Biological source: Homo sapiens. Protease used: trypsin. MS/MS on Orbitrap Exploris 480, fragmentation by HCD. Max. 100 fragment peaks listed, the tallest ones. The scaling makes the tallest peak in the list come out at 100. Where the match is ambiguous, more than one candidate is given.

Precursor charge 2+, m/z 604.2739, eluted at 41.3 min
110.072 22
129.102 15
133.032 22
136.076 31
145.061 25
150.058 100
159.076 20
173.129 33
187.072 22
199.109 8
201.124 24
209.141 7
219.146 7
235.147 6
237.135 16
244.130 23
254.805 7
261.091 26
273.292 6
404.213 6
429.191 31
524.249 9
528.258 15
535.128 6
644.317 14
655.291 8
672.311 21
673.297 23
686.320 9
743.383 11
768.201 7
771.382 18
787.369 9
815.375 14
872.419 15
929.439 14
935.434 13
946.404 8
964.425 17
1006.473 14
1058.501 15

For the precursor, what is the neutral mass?
Result 1206.533 Da; calc: (m/z − 1.00728) × 2.

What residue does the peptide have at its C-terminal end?
Methionine (M)

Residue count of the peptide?
11 residues.

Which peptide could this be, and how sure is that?
* SGVYQHVTGEM, 99%

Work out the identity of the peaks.
y1 +M (150.058), y6 (673.297), y8 +YQ (964.425), b2 +SG (145.061), b3 +V (244.130), b6 +YQH (672.311), b7 +V (771.382), b8 +T (872.419), b9 +G (929.439), b10 +E (1058.501), y2-18 (261.091), y8-18 (946.404), b6-17 (655.291), a6 (644.317), a7 (743.383), internal TG (159.076), internal VT-28 (173.129), internal GE (187.072), internal VT (201.124), internal HV-28 (209.141), internal HV (237.135), internal YQH (429.191), internal VYQH (528.258), imm. H (110.072), imm. Y (136.076)

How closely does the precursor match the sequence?
The expected m/z is 604.2742, making the error -0.6 ppm.

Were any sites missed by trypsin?
None present.

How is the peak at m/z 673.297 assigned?
m/z 673.297 is assigned as y6, that is, the last 6 residues (HVTGEM), charge 1+.